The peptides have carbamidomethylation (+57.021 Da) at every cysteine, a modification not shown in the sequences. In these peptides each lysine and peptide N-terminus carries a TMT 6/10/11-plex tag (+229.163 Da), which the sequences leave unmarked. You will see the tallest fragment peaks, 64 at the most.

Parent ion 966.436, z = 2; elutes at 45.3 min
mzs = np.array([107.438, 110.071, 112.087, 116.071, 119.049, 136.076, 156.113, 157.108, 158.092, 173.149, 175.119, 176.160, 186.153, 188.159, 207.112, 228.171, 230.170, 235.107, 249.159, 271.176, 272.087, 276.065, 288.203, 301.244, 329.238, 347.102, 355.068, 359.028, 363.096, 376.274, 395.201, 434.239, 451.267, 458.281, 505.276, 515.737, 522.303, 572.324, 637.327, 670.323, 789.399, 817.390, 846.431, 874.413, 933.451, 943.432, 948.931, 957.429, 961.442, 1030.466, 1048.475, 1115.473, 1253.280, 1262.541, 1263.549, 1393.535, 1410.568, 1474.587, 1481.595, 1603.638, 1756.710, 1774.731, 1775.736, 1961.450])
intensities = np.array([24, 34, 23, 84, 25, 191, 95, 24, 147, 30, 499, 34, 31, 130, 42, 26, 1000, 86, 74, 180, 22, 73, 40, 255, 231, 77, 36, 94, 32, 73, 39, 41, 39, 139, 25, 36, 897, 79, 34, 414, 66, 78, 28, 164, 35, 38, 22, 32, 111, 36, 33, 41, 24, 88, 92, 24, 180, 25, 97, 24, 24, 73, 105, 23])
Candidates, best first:
1. VEN(-nh3)DFGSSSCDAYLR	35%
Observed mass: 1930.857 Da
Assignments:
230.17	tag ion
522.30	y4
175.12	y1
670.32	b4
301.24	a1
329.24	b1
136.08	imm. Y
271.18	y2-NH3
1410.57	b11
874.41	b6
158.09	y1-NH3
458.28	b2
961.44	b7
1481.60	b12
1263.55	y11+i
1262.54	y11
235.11	int(AY)
817.39	b5
347.10	int(CDA)
276.07	int(CD)
789.40	a5
207.11	int(AY-CO)
434.24	y3-NH3
1115.47	y10
288.20	y2
451.27	y3
943.43	b7-H2O
1030.47	b8-H2O
933.45	a7
637.33	y5
1048.48	b8
957.43	precursor-H2O²⁺
363.10	int(SCD)
505.28	y4-NH3
1474.59	y13
1603.64	y14
1393.54	b11-NH3
157.11	y1-H2O
112.09	imm. R-NH3

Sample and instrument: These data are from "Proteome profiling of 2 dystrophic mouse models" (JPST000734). Sample: Mus musculus. The sample: strain: C57BL/6 background; material: tibialis anterior muscle; health: mixed: healthy and Duchenne muscular dystrophy models; time: 16 weeks of age; multiplexed genotypes: wild type, mdx, mdx52 (3 mice each); fraction: IEF fraction 12. The protease used was trypsin. Instrument: Q Exactive (fragmentation by HCD).